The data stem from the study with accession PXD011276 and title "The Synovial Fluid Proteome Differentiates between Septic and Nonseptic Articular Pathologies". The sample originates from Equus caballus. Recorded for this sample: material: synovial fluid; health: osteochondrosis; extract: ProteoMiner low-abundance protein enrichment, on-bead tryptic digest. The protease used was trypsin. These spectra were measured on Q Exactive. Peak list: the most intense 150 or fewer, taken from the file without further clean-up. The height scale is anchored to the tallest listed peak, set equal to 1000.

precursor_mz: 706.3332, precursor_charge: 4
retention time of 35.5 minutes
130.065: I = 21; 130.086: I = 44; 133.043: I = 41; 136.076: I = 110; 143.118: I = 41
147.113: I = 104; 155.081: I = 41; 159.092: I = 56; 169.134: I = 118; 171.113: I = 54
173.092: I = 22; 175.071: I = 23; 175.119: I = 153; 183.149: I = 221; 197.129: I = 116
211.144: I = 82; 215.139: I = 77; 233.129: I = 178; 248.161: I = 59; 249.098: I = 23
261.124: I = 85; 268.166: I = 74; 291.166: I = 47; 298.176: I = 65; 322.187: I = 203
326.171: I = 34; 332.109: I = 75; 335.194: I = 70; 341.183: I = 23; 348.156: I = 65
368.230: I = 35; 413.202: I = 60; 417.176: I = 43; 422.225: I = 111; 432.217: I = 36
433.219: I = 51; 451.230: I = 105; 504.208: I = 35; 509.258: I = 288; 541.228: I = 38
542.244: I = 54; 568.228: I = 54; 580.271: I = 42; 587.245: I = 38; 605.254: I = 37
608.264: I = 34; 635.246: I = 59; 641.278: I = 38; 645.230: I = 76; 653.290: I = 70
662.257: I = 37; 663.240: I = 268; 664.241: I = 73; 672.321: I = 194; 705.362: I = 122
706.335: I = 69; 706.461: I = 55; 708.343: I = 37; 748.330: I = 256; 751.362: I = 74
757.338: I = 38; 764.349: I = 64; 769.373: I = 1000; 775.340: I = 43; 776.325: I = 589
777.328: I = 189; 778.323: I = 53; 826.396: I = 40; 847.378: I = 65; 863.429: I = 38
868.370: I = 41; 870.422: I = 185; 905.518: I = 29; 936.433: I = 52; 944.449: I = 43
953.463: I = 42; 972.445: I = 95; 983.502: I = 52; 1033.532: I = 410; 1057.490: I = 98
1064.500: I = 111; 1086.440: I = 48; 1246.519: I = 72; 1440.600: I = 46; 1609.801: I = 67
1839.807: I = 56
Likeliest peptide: no reliable match
Measured neutral mass: 2821.304 Da